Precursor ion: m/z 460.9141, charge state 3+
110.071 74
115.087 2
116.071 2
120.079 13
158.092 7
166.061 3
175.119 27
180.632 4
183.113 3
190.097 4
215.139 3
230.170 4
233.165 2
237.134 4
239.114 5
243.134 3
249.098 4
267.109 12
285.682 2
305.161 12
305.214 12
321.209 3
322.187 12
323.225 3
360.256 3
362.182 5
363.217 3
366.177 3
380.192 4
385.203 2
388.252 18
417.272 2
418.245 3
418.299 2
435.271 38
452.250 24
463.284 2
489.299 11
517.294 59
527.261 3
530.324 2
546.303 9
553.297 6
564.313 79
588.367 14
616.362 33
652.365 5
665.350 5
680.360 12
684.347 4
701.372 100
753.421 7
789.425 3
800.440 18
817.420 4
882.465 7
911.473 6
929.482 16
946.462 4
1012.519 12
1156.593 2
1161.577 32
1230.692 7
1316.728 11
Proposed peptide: (+304.21)-M(+15.99)EVHELFR (confidence 99%)
Chemical formula: C55[13C]7H98N14[15N]2O17S
Monoisotopic mass: 1379.7192 Da
Matched intensity: 80%
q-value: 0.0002
Species: Mus musculus
Neutral mass: 1379.720 Da
What each peak is:
110.071,H immonium
120.079,F immonium
158.092,y1-NH3
175.119,y1
215.139,internal EL-CO
237.134,internal VH
239.114,internal HE-CO
243.134,internal EL
249.098,internal HE-H2O
267.109,internal HE
305.161,y2-NH3
305.214,intact tag
322.187,y2
362.182,internal HEL-H2O
366.177,internal EVH
380.192,internal HEL
418.245,y3-NH3
435.271,y3
452.250,b1
517.294,b2-CH4SO
527.261,internal HELF
546.303,y4-H2O
553.297,a2
564.313,y4
616.362,b3-CH4SO
652.365,a3
680.360,b3
684.347,y5-NH3
701.372,y5
753.421,b4-CH4SO
789.425,a4
800.440,y6
817.420,b4
882.465,b5-CH4SO
911.473,y7-H2O
929.482,y7
946.462,b5

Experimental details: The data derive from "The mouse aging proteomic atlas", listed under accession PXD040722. Derived from Mus musculus. Sample details: strain: C57BL/6J; genotype: wild type; mixed in run: ages 6, 15, 24 and 30 months. The digest was prepared with trypsin. The measurements were made on Orbitrap Fusion Lumos.